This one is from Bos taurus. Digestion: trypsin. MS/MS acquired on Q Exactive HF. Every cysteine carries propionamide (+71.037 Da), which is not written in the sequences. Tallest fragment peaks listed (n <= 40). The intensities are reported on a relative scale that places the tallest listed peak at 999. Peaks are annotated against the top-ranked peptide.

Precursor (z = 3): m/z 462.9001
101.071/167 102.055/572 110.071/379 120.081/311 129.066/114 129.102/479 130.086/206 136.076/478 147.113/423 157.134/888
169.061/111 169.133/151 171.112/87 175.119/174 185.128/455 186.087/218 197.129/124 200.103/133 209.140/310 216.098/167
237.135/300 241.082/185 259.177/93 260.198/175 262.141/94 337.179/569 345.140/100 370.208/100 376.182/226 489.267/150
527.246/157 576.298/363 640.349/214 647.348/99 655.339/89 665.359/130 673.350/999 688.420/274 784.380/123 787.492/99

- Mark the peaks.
  Imm-Q	101.071
Imm-E	102.055
y(1)-H2O	129.102
y(1)-NH3	130.086
y(1)	147.113
a(2)	157.134
internal LG	171.112
b(2)	185.128
internal GQ	186.087
internal QS	216.098
y(2)	262.141
y(6)++	337.179
internal SQE	345.140
b(4)	370.208
y(3)	376.182
y(4)	489.267
internal PSLND	527.246
y(5)	576.298
y(6)-H2O	655.339
y(6)	673.350
y(7)-H2O	784.380

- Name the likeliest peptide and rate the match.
  ALGQSQEPSLNDK
Probability correct: 99%
Alternative assignments: -

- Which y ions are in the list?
  y1, y2, y3, y4, y5 and y6.

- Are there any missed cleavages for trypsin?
  None were missed.

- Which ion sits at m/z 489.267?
  That peak, m/z 489.267, is y(4): the last 4 residues (LNDK), charge 1+.

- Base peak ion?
  Peak at m/z 673.350, assigned y(6): the last 6 residues (PSLNDK), charge 1+.